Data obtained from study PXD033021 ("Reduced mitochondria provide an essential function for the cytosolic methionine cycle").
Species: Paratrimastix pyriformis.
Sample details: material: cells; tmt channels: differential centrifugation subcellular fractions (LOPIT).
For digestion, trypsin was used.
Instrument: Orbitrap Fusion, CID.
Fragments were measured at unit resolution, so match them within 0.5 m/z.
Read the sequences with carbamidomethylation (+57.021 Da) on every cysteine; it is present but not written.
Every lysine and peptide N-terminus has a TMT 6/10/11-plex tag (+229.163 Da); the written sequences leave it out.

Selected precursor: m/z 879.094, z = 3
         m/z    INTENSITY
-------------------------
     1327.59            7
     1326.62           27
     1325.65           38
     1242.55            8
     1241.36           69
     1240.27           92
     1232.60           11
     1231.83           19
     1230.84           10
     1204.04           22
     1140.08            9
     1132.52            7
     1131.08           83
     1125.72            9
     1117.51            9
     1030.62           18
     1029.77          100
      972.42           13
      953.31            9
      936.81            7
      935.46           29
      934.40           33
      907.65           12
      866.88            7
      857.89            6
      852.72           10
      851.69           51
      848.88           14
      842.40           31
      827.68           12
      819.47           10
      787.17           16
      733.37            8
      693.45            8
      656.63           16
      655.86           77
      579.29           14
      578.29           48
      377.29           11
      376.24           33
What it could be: {"GVCCIDEFDKMEDSDK": "almost certain, 99%"}
Modifications: only the fixed ones
Theoretical neutral mass: 2634.2584 Da
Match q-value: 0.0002
Protein's organism: Paratrimastix pyriformis
Ions assigned:
b13(2+): 1029.77
y7(2+): 655.86
y10(2+): 851.69
y3: 578.29
b9: 1325.65
y1: 376.24
b6: 934.40
b10(2+): 842.40
b9 isotope: 1326.62
y9(2+): 787.17
y3 isotope: 579.29
b12(2+): 972.42
b11(2+): 907.65
y1 isotope: 377.29
b5: 819.47
y14(2+): 1125.72
y6: 953.31
y4: 693.45